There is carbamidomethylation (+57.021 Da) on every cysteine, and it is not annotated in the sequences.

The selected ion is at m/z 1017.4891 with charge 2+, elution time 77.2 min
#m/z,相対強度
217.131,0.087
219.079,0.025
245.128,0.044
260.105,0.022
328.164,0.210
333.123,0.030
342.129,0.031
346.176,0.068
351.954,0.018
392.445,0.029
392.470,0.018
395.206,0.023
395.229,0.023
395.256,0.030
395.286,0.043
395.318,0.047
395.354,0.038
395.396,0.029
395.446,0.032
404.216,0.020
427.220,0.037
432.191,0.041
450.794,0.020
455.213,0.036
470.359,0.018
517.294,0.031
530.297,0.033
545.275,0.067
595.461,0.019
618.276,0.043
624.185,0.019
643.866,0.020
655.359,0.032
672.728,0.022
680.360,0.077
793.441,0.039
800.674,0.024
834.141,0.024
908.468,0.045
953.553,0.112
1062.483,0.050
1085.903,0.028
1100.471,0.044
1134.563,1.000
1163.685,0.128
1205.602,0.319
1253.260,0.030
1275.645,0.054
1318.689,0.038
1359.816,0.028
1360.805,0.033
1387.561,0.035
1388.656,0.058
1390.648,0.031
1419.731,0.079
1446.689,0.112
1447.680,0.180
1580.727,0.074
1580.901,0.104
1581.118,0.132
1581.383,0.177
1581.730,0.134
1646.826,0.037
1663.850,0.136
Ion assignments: {"655.359": "y5", "1062.483": "y8", "1446.689": "y12", "1646.826": "y14", "260.105": "b2", "1447.680": "y12 iso1"}
Interpretation: VCQSIGDLVEYDYFGLR [90%]
Chemical formula: C91H136N22O29S | Calculated mass: 2032.9564 Da | Precursor mass error: +3.5 ppm | Explained intensity: 9% | Backbone bonds with an ion: 5 of 16 | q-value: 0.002 | Residues the ladder does not order: V1-C2, S4-I5, G6-V9, E10-D12, Y13-R17
Probable second peptide in the scan: AM(ox)NVLNNNETLGTPFTLAPEDIYLAGEK/3 at m/z 1017.84, with b2 219.079, b3 333.123, y4 404.216, b4 432.191, y5 517.294, b5 545.275, y6 680.360, y7 793.441, y8 908.468, y10 1134.563, y11 1205.602, y12 1318.689, b13 1388.656, y13 1419.731, y15 1663.850

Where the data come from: Sampled organism(s): Schistosoma mansoni. Conditions of this sample: material: esophageal fragment of adult worm; time: adult, 45 days after mouse infection. Peptides were produced with trypsin as the protease. Spectra from Q Exactive HF.